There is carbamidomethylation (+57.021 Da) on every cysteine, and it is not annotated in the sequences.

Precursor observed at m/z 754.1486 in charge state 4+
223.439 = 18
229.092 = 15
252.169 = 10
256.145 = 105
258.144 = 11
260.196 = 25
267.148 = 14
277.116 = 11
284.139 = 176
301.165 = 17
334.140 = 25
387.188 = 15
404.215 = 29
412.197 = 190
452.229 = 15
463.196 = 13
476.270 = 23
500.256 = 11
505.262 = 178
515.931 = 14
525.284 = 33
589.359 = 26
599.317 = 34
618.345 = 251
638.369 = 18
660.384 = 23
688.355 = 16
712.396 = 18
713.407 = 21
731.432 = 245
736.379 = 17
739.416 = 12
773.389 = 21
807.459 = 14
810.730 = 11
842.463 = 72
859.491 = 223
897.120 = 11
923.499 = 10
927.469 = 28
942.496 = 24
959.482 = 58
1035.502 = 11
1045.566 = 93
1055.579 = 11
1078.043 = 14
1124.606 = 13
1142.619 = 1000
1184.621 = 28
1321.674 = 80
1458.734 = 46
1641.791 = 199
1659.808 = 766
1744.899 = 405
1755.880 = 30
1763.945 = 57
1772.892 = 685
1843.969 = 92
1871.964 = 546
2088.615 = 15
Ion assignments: internal-PW-CO at 256.145; y2-H2O at 258.144; internal-PW at 284.139; y5-NH3^2+ at 301.165; y3-NH3 at 387.188; y3 at 404.215; internal-PWQ at 412.197; internal-HSNI at 452.229; y4 at 505.262; b13^3+ at 515.931; internal-PWQI at 525.284; b5 at 599.317; y5 at 618.345; internal-PWQIL at 638.369; b6 at 712.396; y6 at 731.432; internal-PWQILT at 739.416; b13^2+ at 773.389; y7-NH3 at 842.463; y7 at 859.491; b16-H2O^2+ at 927.469; b8 at 942.496; y8 at 1045.566; b9 at 1055.579; b18^2+ at 1078.043; y9-H2O at 1124.606; y9 at 1142.619; b10 at 1184.621; b11 at 1321.674; b12 at 1458.734; b14-H2O at 1641.791; b14 at 1659.808; a15 at 1744.899; b15-NH3 at 1755.880; b15 at 1772.892; a16 at 1843.969; b16 at 1871.964
Hits:
* DDRIVITEIEHHSNIVPWQILTQEK (prob. 99%)
Molecular formula: C134H213N37O42 | Explained intensity: 93% | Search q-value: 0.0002 | Source protein: cysteine desulfurase (sufS, A0A060HFV0) | Location: 118-142 | Neutral mass: 3012.565 Da

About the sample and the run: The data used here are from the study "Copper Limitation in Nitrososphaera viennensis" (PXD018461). The biological source of the sample is Nitrososphaera viennensis EN76. Protease for the digest: trypsin. The mass spectrometer used for acquisition was Q Exactive Plus. The software merged each recognised isotope cluster into one peak at charge 1.